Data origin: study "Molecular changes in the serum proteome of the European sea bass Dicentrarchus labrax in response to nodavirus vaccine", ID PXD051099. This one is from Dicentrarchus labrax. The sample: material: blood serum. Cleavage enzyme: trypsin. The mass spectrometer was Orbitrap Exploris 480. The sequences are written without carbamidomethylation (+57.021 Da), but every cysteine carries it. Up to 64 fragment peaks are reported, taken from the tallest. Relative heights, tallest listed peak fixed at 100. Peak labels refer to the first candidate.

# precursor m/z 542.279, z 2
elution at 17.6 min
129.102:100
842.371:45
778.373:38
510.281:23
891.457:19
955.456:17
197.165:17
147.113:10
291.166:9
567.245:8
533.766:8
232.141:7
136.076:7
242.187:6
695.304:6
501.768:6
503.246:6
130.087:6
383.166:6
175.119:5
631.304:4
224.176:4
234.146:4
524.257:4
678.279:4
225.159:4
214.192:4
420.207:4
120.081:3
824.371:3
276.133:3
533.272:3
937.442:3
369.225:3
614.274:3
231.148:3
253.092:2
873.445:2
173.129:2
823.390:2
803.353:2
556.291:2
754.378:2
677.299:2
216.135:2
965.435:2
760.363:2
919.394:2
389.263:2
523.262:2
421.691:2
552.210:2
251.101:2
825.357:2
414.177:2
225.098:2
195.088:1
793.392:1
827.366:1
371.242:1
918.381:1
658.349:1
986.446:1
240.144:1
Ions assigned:
| m/z | ion |
|---|---|
| 120.081 | imm F |
| 129.102 | y1-18 |
| 130.087 | y1-17 |
| 147.113 | y1 |
| 214.192 | a2 |
| 216.135 | y2-18 |
| 224.176 | b2-18 |
| 225.159 | b2-17 |
| 234.146 | y2 |
| 242.187 | b2 |
| 291.166 | y3 |
| 371.242 | b3-18 |
| 420.207 | y4 |
| 421.691 | y7^2 |
| 503.246 | y5-64 |
| 510.281 | precursor-64^2 |
| 533.272 | precursor-18^2 |
| 533.766 | precursor-17^2 |
| 552.210 | FQM[Oxidation]E internal |
| 567.245 | y5 |
| 631.304 | y6-64 |
| 677.299 | y6-18 |
| 678.279 | y6-17 |
| 695.304 | y6 |
| 778.373 | y7-64 |
| 793.392 | b6 |
| 842.371 | y7 |
| 873.445 | b8-64 |
| 891.457 | y8-64 |
| 937.442 | b8 |
| 955.456 | y8 |
Peptide call: KIFQM[Oxidation]EGSK
Probability: 0.99
Monoisotopic mass: 1082.5430 Da
Matched intensity: 78%
Backbone bonds with an ion: 8 of 8
Precursor neutral mass: 1082.543 Da
Order not fixed by the main ion series: none